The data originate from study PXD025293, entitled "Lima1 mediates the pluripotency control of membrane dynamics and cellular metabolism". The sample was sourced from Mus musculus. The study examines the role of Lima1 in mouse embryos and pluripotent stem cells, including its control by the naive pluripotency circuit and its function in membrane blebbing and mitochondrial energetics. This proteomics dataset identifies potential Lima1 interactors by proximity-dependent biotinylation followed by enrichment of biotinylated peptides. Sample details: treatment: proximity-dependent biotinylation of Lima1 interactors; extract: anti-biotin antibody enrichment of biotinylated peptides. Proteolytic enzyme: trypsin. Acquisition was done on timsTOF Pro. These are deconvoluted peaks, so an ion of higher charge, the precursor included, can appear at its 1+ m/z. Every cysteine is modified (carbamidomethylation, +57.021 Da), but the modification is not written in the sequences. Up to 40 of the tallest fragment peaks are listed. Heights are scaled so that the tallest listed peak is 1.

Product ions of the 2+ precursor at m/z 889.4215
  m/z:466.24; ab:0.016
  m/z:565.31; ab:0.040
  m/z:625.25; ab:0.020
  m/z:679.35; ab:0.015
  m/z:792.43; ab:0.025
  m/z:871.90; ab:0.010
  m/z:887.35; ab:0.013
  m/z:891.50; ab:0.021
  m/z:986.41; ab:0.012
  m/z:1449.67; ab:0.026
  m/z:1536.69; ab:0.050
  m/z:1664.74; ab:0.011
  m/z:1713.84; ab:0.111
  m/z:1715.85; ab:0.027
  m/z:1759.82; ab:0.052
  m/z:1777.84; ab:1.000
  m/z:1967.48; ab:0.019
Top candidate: LQSHVNIVFDSEM(ox)DK (99%)
Chemical formula: C76H120N20O27S | Calculated mass: 1776.8353 Da | Error: -3.8 ppm | Share of listed intensity explained: 85% | Bonds covered: 9 of 14 | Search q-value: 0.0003 | Observed mass: 1776.828 Da | Stretches of unproven order: F9-D10, S11-K15
Annotated peaks:
mz,ion
1777.84,p
1536.69,y13
565.31,b5
1449.67,y12
792.43,b7
891.50,b8
625.25,y5
466.24,b4
679.35,b6
887.35,y7
986.41,y8
1664.74,y14